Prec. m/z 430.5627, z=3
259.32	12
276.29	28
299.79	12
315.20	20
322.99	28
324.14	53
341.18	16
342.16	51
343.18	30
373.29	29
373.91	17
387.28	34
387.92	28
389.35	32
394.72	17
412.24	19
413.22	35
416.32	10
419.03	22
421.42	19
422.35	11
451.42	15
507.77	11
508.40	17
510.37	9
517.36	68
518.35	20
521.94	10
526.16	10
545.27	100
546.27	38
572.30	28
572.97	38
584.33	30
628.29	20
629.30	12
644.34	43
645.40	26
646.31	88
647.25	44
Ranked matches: {"KWTEVEQLEK": "near certain"}
Modified residues: none; Chemical formula: C58H92N14O19; Explained intensity: 59%; Cleavages seen: 7 of 9; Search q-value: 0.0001; Protein's organism: Chlamydomonas reinhardtii
Fragment matches: {"y4^2": 259.32, "y2": 276.29, "b2": 315.20, "y5^2": 324.14, "y6^2": 373.29, "b6^2": 387.28, "y3": 389.35, "b3": 416.32, "b7^2": 451.42, "b8^2": 507.77, "y4": 517.36, "y4 M+1": 518.35, "b4": 545.27, "b4 M+1": 546.27, "b9^2 or y9-H2O^2": 572.30, "b5": 644.34, "y5": 646.31, "y5 M+1": 647.25}

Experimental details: The sample analysed here came from Chlamydomonas reinhardtii. The sample: run type: fraction series; material: whole cells; fraction: 50. The sample was digested using trypsin. The technique used to fragment the peptides was CID. The fragment scans are low resolution (about ±0.5 m/z).